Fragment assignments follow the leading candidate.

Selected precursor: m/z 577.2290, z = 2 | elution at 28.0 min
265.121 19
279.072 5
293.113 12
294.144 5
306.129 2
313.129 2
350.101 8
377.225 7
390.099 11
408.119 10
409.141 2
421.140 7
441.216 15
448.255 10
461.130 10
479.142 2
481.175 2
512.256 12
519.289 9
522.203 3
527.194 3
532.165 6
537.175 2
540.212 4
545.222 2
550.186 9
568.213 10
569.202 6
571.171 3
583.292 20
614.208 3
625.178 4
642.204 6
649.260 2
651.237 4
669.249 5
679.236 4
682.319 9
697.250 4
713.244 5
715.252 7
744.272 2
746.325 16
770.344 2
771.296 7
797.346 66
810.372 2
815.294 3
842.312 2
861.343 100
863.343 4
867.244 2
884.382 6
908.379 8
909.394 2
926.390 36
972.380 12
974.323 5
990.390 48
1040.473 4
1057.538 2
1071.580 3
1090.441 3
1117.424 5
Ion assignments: [(294.144, "y2"), (441.216, "y3"), (512.256, "y4"), (583.292, "y5"), (746.325, "y6"), (861.343, "y7"), (990.390, "y8"), (293.113, "b2"), (571.171, "b4"), (642.204, "b5"), (713.244, "b6"), (448.255, "y4-CH4SO"), (519.289, "y5-CH4SO"), (682.319, "y6-CH4SO"), (797.346, "y7-CH4SO"), (926.390, "y8-CH4SO"), (972.380, "y8-H2O"), (842.312, "b7-H2O"), (265.121, "a2"), (614.208, "a5"), (350.101, "internal DM[Dioxidation]A"), (421.140, "internal DM[Dioxidation]AA"), (479.142, "internal EDM[Dioxidation]A")]
Call: YEDM[Dioxidation]AAFM[Oxidation]K
Certainty: probable
PTMs: dioxidation on M4 and oxidation on M8
Formula: C49H72N10O18S2
Calculated mass: 1152.4467 Da
Matched intensity: 69%
Species: Homo sapiens
Neutral mass: 1152.443 Da

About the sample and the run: The sample was prepared from Homo sapiens. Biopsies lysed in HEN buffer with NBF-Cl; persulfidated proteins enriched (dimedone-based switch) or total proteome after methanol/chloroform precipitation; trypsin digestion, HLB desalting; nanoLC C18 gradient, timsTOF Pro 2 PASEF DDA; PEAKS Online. Recorded for this sample: material: esophageal biopsy. Proteins were digested with trypsin. Acquisition instrument: timsTOF Pro 2.